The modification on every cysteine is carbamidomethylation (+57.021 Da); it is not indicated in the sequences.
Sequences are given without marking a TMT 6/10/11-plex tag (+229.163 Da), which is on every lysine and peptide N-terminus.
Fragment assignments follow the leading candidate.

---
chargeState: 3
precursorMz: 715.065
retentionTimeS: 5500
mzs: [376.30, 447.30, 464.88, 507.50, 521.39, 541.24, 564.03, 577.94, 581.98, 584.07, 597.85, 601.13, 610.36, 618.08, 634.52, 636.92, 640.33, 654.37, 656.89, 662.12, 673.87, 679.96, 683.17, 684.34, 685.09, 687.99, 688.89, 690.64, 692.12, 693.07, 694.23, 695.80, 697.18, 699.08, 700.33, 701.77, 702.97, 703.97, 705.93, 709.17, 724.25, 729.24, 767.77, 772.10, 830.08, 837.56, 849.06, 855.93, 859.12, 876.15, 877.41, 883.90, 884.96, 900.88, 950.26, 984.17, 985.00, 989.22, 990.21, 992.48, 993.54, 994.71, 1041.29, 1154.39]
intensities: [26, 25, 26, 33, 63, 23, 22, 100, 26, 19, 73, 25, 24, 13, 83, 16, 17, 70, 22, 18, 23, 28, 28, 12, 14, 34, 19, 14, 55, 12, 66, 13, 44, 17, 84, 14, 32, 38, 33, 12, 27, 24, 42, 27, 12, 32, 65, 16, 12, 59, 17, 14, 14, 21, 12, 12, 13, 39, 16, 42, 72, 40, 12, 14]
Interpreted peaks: 601.13 -> y5+, 729.24 -> y6+, 876.15 -> y7+, 830.08 -> y14++, 464.88 -> b6++, 521.39 -> b7++, 577.94 -> b8++, 634.52 -> b9++, 772.10 -> b11++, 985.00 -> b15++, 699.08 -> b10-H2O++, 709.17 -> precursor-H2O+++
Leading candidate: VREEGQLILFQNTPNR, almost certain
Elemental formula: C91[13C]4H156N27[15N]O28
Calculated monoisotopic mass: 2142.1748 Da
Intensity explained: 23%
Bond coverage: 8 of 15
From protein: 85/88 kDa calcium-independent phospholipase A2 (PLA2G6, O60733)
Protein's organism: Homo sapiens
Observed mass: 2142.173 Da

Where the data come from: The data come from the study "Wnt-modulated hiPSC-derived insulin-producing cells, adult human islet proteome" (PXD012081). organism=Homo sapiens. Sample conditions: run type: fraction series; material: hiPSC-derived pancreatic endocrine cells and adult pancreatic islets (mixed in TMT pool); extract: basic pH reversed-phase peptide fraction. The proteins underwent trypsin digestion. MS/MS on Orbitrap Fusion, fragmentation by CID. Fragment tolerance: 0.5 m/z.